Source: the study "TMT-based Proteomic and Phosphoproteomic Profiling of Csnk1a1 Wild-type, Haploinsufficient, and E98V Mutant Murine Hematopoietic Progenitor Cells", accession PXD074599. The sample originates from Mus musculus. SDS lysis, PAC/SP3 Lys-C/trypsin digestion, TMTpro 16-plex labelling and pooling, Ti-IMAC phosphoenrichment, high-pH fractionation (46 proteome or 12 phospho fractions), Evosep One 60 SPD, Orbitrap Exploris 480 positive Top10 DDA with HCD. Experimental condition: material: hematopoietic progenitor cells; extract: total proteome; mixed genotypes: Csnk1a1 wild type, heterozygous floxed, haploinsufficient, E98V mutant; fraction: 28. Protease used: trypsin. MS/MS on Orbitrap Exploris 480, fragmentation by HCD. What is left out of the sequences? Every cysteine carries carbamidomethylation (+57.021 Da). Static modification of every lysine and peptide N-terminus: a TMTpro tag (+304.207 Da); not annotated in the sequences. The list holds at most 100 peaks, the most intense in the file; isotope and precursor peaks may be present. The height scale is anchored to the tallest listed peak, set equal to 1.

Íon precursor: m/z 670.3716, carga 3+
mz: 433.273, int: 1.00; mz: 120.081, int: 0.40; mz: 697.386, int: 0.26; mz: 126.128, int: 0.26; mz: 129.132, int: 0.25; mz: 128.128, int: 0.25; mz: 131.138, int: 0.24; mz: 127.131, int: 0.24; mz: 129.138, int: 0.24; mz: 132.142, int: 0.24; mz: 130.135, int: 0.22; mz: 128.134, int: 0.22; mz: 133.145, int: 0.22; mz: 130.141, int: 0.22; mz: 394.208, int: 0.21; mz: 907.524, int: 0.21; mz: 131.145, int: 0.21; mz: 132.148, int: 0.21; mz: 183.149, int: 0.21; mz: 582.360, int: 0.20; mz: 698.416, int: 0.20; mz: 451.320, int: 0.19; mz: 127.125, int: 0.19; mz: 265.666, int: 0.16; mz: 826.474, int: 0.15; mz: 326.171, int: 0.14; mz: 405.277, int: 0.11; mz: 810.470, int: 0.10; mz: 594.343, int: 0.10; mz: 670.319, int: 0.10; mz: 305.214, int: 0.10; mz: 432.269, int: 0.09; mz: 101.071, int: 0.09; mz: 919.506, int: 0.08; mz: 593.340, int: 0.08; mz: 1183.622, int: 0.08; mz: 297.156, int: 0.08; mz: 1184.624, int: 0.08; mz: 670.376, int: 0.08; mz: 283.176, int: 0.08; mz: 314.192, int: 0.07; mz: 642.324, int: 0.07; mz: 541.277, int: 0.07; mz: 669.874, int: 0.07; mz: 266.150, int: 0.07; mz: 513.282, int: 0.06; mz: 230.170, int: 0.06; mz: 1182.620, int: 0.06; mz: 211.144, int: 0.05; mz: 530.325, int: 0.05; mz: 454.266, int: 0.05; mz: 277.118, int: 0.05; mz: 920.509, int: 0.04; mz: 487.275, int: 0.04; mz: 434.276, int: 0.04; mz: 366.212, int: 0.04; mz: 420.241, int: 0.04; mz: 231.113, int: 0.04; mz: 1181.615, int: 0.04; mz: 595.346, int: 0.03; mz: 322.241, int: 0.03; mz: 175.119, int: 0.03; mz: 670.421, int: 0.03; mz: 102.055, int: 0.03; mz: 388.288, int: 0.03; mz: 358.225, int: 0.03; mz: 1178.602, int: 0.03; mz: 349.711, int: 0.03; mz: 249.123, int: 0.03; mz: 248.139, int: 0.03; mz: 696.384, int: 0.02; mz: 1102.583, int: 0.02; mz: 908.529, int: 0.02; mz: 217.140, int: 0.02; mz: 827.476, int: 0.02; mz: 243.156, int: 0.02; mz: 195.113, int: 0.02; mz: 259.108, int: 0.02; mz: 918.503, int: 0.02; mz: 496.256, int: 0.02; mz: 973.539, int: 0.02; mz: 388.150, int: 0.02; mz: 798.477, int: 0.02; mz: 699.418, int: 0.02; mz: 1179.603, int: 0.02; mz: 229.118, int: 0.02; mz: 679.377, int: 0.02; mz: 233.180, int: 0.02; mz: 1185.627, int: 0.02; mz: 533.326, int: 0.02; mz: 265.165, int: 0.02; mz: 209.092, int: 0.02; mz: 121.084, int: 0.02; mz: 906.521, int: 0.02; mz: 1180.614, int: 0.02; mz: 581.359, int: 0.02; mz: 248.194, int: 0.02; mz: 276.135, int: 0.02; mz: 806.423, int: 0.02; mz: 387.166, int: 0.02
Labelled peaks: 451.320 y1 | 582.360 y2 | 697.386 y3 | 810.470 y4 | 907.524 y5 | 454.266 y5 2+ | 433.273 b1 | 530.325 b2 | 698.416 b4 | 826.474 b5 | 973.539 b6 | 1102.583 b7 | 679.377 y3-H2O | 1182.620 b8-NH3 | 405.277 a1 | 670.421 a4 | 798.477 a5 | 670.376 parent 3+ | 183.149 int PL-CO | 195.113 int PP | 211.144 int PL | 229.118 int LD | 248.139 int QF-CO | 249.123 int FE-CO | 259.108 int FE-H2O | 266.150 int PPA | 276.135 int QF | 277.118 int FE | 297.156 int PAQ | 326.171 int PLD | 394.208 int PPAQ | 541.277 int PPAQF | 670.319 int PPAQFE | 101.071 imm(Q) | 102.055 imm(E) | 120.081 imm(F) | 305.214 whole tag | 126.128 reporter | 127.125 reporter | 127.131 reporter | 128.128 reporter | 128.134 reporter | 129.132 reporter | 129.138 reporter | 130.135 reporter | 130.141 reporter | 131.138 reporter | 131.145 reporter | 132.142 reporter | 132.148 reporter | 133.145 reporter | 121.084 imm(F) M+1 | 434.276 b1 M+1 | 699.418 b4 M+1 | 827.476 b5 M+1 | 908.529 y5 M+1 | 1183.622 b8-NH3 M+1 | 1184.624 b8-NH3 M+2 | 1185.627 b8-NH3 M+3
Proposed peptides:
1) QPPAQFEPLDMK | 0.99
Modified residues: only the fixed ones
Chemical formula: C79[13C]14H147N17[15N]4O25S
Theoretical neutral mass: 2008.0949 Da
Error: -0.9 ppm
Share of listed intensity explained: 83%
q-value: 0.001
Source protein: DNA replication licensing factor MCM7 (Mcm7, Q61881)
Measured neutral mass: 2008.093 Da
Order taken from the database: P3-A4